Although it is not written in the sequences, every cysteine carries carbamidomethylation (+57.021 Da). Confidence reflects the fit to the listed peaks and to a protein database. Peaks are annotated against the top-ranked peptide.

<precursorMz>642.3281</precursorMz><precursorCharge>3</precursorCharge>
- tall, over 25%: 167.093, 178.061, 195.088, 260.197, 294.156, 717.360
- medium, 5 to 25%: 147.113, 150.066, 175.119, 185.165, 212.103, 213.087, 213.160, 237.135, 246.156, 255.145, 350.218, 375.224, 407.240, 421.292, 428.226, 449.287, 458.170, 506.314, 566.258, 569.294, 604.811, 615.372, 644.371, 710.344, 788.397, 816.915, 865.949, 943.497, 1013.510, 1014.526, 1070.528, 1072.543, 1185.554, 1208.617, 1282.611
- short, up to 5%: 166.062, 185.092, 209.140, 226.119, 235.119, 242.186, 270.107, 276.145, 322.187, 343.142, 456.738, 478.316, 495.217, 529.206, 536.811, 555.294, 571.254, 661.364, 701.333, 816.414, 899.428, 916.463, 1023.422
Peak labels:
y1+ 147.113
y2+ 260.197
y3+ 375.224
y6+ 717.360
y7+ 788.397
y8+ 916.463
y9+ 1013.510
y10+ 1070.528
y11+ 1185.554
y12+ 1282.611
y13++ 710.344
y15++ 816.414
y16++ 865.949
b2+ 195.088
b3+ 294.156
b4+ 407.240
b5+ 506.314
b6++ 322.187
b8++ 428.226
b9++ 456.738
b11++ 569.294
b12+ 1208.617
b12++ 604.811
y2-H2O+ 242.186
y8-NH3+ 899.428
y13-H2O++ 701.333
b3-H2O+ 276.145
a2+ 167.093
a5+ 478.316
int PD-CO 185.092
int VI-CO 185.165
int HV-CO 209.140
int PN 212.103
int PD 213.087
int VI 213.160
int PQ 226.119
int HP 235.119
int HV 237.135
int PDG 270.107
int PNM 343.142
int HVI 350.218
int HVIV 449.287
int PNMD 458.170
int PDGPQ 495.217
int PDGPQA 566.258
int PNMDL 571.254
y15++ 13C 816.915
Putative peptide: GHVIVHPDGPQAPNMDLK
Confidence in the match: almost certain
PTMs: none
Calculated mass: 1923.9625 Da
Precursor mass error: -0.0 ppm
Matched intensity: 82%
Protein's organism: Myxococcus xanthus

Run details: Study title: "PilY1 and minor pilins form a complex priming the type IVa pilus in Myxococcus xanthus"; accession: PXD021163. The sample analysed here came from Myxococcus xanthus DK 1622. Sample details: strain: DK1622 derivative. Proteins were proteolysed with trypsin. The experiment used Q Exactive as its mass spectrometer.